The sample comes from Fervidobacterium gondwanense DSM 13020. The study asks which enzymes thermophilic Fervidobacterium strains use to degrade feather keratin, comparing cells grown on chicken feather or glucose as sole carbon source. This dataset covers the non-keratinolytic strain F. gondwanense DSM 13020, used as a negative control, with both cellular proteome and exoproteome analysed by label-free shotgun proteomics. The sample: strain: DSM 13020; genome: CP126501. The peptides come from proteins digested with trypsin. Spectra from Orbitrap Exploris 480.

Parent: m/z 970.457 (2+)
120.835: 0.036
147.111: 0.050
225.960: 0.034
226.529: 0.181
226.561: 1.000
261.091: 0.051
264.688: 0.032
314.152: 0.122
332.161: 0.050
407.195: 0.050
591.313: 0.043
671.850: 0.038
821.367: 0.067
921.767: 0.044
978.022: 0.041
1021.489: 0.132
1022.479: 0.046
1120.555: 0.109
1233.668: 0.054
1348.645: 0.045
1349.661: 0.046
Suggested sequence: MSIMEDIVSLDDALMEK, 99%
Mods: none; Elemental formula: C81H138N18O30S3; Monoisotopic mass: 1938.8988 Da; Explained intensity: 29%; Bond coverage: 8 of 16; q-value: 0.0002; Species: Fervidobacterium gondwanense; Residues whose order the peaks leave open: M1-I3, M4-E5, D6-I7, S9-L10, A13-L14, M15-E16
Annotated peaks:
1021.49  y(9)
314.15  b(3)-H2O
1120.56  y(10)
821.37  y(7)
407.20  y(3)
147.11  y(1)
332.16  b(3)
1348.65  y(12)
591.31  y(5)